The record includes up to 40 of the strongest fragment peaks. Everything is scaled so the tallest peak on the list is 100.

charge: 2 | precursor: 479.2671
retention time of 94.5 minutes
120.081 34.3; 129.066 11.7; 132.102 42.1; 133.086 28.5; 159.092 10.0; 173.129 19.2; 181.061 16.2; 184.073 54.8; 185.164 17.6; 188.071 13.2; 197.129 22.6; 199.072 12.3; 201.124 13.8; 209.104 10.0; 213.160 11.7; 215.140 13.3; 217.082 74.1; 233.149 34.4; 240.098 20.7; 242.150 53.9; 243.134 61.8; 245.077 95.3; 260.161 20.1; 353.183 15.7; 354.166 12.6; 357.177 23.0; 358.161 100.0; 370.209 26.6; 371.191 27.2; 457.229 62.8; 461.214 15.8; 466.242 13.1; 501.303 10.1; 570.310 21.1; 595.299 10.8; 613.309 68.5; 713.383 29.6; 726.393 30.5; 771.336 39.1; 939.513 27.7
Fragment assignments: 132.102: y(1); 260.161: y(2); 501.303: y(4); 245.077: b(2); 358.161: b(3); 457.229: b(4); 570.310: b(5); 242.150: y(2)-18; 243.134: y(2)-17; 370.209: y(3)-18; 371.191: y(3)-17; 217.082: a(2); 185.164: LV-28 internal; 213.160: LV internal
Peptide: DELVLQQL (prob. 99%)
PTMs: none; Error: +1.9 ppm; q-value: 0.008; From protein: Unconventional myosin-IXb (MYO9B, Q13459); Protein positions: 866-873; Residues whose order the peaks leave open: D1-E2

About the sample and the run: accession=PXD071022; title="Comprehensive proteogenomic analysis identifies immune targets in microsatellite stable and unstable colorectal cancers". Material from Homo sapiens was analysed. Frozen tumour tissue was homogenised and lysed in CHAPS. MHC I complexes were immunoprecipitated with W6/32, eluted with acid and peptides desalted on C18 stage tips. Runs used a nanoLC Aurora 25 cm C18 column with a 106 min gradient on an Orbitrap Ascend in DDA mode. Recorded for this sample: material: primary tumor tissue (large intestine); clinical group: colorectal adenocarcinoma; extract: HLA class I peptides (W6/32 immunoprecipitation). Peptides analyzed as is, no protease digest. MS used: Orbitrap Ascend.